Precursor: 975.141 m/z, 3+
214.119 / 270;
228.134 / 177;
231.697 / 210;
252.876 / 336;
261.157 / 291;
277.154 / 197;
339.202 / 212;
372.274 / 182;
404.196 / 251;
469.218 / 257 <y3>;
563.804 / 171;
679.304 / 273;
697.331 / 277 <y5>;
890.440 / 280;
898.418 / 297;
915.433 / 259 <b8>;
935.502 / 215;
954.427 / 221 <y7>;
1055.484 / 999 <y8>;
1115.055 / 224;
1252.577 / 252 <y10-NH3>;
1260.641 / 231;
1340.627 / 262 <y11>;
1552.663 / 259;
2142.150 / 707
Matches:
1. EC[Carbamidomethyl]IQAELANAQEIIATLTQEVEMYR	highly likely
Formula: C124H203N33O44S2
Calculated monoisotopic mass: 2922.4103 Da
From protein: Uncharacterized protein (NEMVEDRAFT_v1g244570, A7SDV7)
Protein positions: 192-216
Organism: Nematostella vectensis
Measured neutral mass: 2922.401 Da
Residues the ladder does not order: E1-A8, N9-I14, A15-L17, Q19-E20, V21-E22, M23-R25

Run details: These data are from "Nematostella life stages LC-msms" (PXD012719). Sampled organism(s): Nematostella vectensis. Enzyme used for proteolysis: trypsin. Instrument of acquisition: Q Exactive. The peak lists were processed by MaxQuant, which moves fragments of known charge to their 1+ m/z.